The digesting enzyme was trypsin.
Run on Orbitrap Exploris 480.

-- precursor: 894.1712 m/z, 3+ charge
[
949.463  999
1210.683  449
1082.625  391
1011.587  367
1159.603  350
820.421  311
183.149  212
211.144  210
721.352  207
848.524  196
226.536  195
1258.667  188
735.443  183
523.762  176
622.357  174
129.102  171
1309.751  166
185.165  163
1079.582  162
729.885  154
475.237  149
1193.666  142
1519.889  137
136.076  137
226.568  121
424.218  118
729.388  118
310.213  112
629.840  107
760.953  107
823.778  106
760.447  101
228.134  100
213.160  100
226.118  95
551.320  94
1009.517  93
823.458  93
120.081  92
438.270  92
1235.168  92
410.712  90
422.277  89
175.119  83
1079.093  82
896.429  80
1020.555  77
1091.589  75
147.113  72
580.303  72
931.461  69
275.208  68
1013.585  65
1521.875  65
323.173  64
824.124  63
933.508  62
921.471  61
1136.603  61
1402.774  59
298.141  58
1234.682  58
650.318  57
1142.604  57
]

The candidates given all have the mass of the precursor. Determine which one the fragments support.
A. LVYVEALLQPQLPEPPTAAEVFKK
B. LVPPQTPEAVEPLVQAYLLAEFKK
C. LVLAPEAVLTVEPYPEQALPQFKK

Which one? B, LVPPQTPEAVEPLVQAYLLAEFKK. For the b and y ions, the match counts are 5 for A, 18 for B and 6 for C.

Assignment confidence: 0.98
Marked peaks: immonium F (120.08), y1-H2O (129.10), immonium Y (136.08), y1 (147.11), a2 (185.17), b2 (213.16), y2 (275.21), PEA internal (298.14), b3 (310.21), PPQ internal (323.17), y3 (422.28), PPQT internal (424.22), PLVQ internal (438.27), y4 (551.32), y5 (622.36), PPQTPE internal (650.32), y6 (735.44), y13^2 (760.45), y13^2 M+1 (760.95), y22^3 (823.46), y7 (848.52), b9 (933.51), y8 (1011.59), y9 (1082.63), y10-NH3 (1193.67), y10 (1210.68), y22^2 (1234.68), b12 (1258.67), y11 (1309.75), y13 (1519.89)